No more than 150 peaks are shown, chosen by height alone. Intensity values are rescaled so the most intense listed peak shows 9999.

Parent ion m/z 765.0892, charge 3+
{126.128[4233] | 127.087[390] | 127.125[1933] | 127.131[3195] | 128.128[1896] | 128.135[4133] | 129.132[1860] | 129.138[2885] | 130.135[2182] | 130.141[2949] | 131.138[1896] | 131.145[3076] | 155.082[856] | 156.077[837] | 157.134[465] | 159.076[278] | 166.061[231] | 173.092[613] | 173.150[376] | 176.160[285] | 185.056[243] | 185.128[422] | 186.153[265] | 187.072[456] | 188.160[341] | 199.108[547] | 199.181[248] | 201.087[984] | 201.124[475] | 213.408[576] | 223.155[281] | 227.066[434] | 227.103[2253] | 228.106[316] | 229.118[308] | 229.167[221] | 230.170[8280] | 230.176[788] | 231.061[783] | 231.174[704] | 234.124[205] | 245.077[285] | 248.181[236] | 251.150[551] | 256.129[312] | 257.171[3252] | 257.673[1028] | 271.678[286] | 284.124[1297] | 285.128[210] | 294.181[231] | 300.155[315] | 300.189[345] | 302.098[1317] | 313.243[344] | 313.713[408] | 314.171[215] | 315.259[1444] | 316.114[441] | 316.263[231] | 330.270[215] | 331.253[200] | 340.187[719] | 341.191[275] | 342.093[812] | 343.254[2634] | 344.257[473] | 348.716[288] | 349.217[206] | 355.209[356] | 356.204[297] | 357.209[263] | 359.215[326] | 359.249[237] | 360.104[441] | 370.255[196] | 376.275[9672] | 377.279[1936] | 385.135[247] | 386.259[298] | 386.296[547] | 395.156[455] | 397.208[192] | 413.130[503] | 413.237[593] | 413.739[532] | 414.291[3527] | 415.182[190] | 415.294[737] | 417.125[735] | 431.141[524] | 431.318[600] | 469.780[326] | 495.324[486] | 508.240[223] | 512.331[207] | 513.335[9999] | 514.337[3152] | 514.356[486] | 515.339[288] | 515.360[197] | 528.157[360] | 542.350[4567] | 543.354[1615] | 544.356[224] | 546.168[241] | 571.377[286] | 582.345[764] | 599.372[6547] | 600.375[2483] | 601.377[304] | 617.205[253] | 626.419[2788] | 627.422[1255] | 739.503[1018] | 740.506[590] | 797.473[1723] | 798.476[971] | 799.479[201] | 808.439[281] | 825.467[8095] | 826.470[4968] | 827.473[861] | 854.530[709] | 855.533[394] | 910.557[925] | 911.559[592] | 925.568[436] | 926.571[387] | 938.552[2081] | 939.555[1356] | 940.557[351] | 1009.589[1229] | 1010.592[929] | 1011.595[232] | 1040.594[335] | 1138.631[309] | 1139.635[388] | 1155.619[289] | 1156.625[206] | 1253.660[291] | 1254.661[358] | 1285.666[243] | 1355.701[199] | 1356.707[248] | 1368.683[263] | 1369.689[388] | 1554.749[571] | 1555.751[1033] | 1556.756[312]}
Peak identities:
mz,ion
126.128,reporter ion
127.087,int GP-CO
127.125,reporter ion
127.131,reporter ion
128.128,reporter ion
128.135,reporter ion
129.132,reporter ion
129.138,reporter ion
130.135,reporter ion
130.141,reporter ion
131.138,reporter ion
131.145,reporter ion
155.082,int GP
157.134,int LA-CO
159.076,int DA-CO
173.092,int AE-CO
185.128,int LA
187.072,int DA
199.108,int PE-CO
201.087,int AE
201.124,int DL-CO
223.155,int LH-CO
227.066,int ED-H2O
227.103,int PE
228.106,int PE 13C
229.118,int DL
230.170,cleaved tag
231.061,int DD
231.174,cleaved tag 13C
245.077,int ED
251.150,int LH
257.171,y2 2+
257.673,y2 2+ 13C
284.124,int GPE
285.128,int GPE 13C
300.155,int ADL
302.098,int DDA
313.713,y3 2+
314.171,int ELA
315.259,a1
316.114,int AED
316.263,a1 13C
340.187,int PEL
341.191,int PEL 13C
342.093,int EDD-H2O
343.254,b1
344.257,b1 13C
359.249,y1-NH3
360.104,int EDD
370.255,y4 2+
376.275,y1
377.279,y1 13C
386.296,a2
397.208,int GPEL
413.237,int ADLL
414.291,b2
415.182,int DADL
415.294,b2 13C
417.125,int DDAD
431.141,int AEDD
495.324,y2-H2O
513.335,y2
514.337,y2 13C
514.356,a3
515.339,y2 13C2
515.360,a3 13C
542.350,b3
543.354,b3 13C
544.356,b3 13C2
571.377,a4
582.345,b4-NH3
599.372,b4
600.375,b4 13C
601.377,b4 13C2
626.419,y3
627.422,y3 13C
739.503,y4
740.506,y4 13C
797.473,a6
798.476,a6 13C
799.479,a6 13C2
808.439,b6-NH3
825.467,b6
826.470,b6 13C
827.473,b6 13C2
854.530,y5
855.533,y5 13C
910.557,a7
911.559,a7 13C
925.568,y6
926.571,y6 13C
938.552,b7
939.555,b7 13C
940.557,b7 13C2
1009.589,b8
1010.592,b8 13C
1011.595,b8 13C2
1040.594,y7
1138.631,b9
1139.635,b9 13C
1155.619,y8
1156.625,y8 13C
1253.660,b10
1254.661,b10 13C
1355.701,y10
1356.707,y10 13C
1368.683,b11
1369.689,b11 13C
1554.749,b13
1555.751,b13 13C
1556.756,b13 13C2
Top candidate: (tmt)-LAQGPELAEDDADLLHK(tmt)
Conf.: 99%
Formula: C95[13C]8H167N23[15N]2O33
Precursor mass error: +3.9 ppm
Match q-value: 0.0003
Residues the ladder does not order: P5-E6

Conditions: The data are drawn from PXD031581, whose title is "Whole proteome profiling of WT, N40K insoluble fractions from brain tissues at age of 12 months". The sample was obtained from Mus musculus. Recorded for this sample: run type: fraction series; material: hippocampus; time: 12 months of age; extract: RIPA-insoluble fraction (8 M urea, 2% SDS); tmt mix: wild type and N40K transgenic; fraction: 34. Protein digestion was performed with trypsin. Note that the data were acquired on Q Exactive HF with HCD fragmentation.